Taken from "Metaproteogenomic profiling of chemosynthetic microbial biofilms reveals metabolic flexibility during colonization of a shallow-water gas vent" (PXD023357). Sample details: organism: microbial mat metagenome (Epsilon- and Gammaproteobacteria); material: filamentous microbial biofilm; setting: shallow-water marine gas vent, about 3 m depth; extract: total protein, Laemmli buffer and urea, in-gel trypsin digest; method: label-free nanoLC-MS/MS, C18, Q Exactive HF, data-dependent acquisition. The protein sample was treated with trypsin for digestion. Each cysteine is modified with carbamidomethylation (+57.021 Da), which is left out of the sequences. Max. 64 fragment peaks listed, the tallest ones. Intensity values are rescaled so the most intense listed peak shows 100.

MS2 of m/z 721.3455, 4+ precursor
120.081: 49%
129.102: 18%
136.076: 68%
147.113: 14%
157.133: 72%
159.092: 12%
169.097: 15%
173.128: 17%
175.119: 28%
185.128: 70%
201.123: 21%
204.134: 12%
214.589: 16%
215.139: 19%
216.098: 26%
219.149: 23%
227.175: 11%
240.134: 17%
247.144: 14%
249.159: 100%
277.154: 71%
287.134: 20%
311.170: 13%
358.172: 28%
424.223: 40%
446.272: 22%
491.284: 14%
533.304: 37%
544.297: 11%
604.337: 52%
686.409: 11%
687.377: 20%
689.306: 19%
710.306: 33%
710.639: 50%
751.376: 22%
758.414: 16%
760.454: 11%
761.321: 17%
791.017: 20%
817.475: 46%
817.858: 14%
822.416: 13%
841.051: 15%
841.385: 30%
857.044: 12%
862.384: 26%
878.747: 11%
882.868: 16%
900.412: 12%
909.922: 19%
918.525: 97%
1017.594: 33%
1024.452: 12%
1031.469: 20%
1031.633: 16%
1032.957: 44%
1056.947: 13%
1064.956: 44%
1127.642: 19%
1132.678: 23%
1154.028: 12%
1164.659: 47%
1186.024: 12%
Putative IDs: {"LAISQAAVPFIYGNYGDQNAM[Oxidation]ASGITR plus a potassium ion in place of a proton (+37.956 Da), site not determined": 0.35, "LAISQAAVPFIYGNYGDQNAM[Oxidation]ASGLTR, carrying a potassium ion in place of a proton (+37.956 Da) at an undetermined site": 0.05, "other": 0.60}
These differ only by I and L, which have the same mass.
Measured neutral mass: 2881.353 Da
Peak identities (top candidate): 120.08 is imm F; 136.08 is imm Y; 157.13 is a2; 175.12 is y1; 185.13 is b2; 216.10 is int ASG; 287.13 is int SQA; 358.17 is int SQAA; 424.22 is int FIY; 446.27 is y4; 533.30 is y5; 604.34 is y6; 687.38 is y7-CH4SO; 751.38 is y7; 758.41 is y8-CH4SO; 822.42 is y8; 1032.96 is y19-CH4SO++; 1064.96 is y19++